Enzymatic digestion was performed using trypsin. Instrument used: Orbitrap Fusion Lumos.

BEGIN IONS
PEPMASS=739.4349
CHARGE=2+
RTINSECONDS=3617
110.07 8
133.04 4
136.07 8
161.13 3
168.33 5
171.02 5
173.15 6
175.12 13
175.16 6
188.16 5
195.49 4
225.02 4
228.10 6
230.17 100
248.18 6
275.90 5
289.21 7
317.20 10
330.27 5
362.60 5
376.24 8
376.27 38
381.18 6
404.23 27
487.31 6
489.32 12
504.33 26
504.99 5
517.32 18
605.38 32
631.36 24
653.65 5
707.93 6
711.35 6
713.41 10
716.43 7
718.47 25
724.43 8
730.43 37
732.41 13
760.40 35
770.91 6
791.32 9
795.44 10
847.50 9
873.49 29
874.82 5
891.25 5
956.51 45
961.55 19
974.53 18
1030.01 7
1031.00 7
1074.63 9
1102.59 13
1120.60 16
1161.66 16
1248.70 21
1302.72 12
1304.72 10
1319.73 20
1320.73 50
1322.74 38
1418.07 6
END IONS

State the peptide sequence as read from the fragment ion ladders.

The 2+ precursor ion, m/z 739.4349, has neutral mass 1476.855 Da.

Take water plus a proton (19.018) as the start and read the y series from the C-terminus:
y1 376.27: +357.25 = K(+229.16)
y2 504.33: +128.06 = Q
y3 605.38: +101.05 = T
y4 718.47: +113.09 = L/I
y5 847.50: +129.03 = E
y6 961.55: +114.05 = N
y7 1074.63: +113.08 = L/I
y8 1161.66: +87.03 = S
Beyond the last y ion, up to the whole peptide (MH+): 316.20 = S with the terminal +229.16

b ions: N-terminus first, starting mass one proton (1.007):
b1 317.20: +316.19 = S with the terminal +229.16
b2 404.23: +87.03 = S
b3 517.32: +113.09 = L/I
b4 631.36: +114.04 = N
b5 760.40: +129.04 = E
b6 873.49: +113.09 = L/I
b7 974.53: +101.04 = T
b8 1102.59: +128.06 = Q
Last b ion to whole peptide (MH+, less water): 357.26 = K(+229.16)

The assignment is [TMT6plex]-SSLNELTQK[TMT6plex], and calculation gives its mass as 1476.855 Da. The masses do not tell L from I, so that choice is not read from the ladders.

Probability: 0.99
Identified fragments: intact tag 230.17, b7-H2O+ 956.51, y1+ 376.27, precursor-H2O++ 730.43, b5+ 760.40, y3+ 605.38, b6+ 873.49, b2+ 404.23, y2+ 504.33, y4+ 718.47, b4+ 631.36, y6+ 961.55, b3+ 517.32, b7+ 974.53, y8+ 1161.66, a5+ 732.41, b8+ 1102.59, a3+ 489.32, b1+ 317.20, y7+ 1074.63, y5+ 847.50, a2+ 376.24, a1+ 289.21, y2-NH3+ 487.31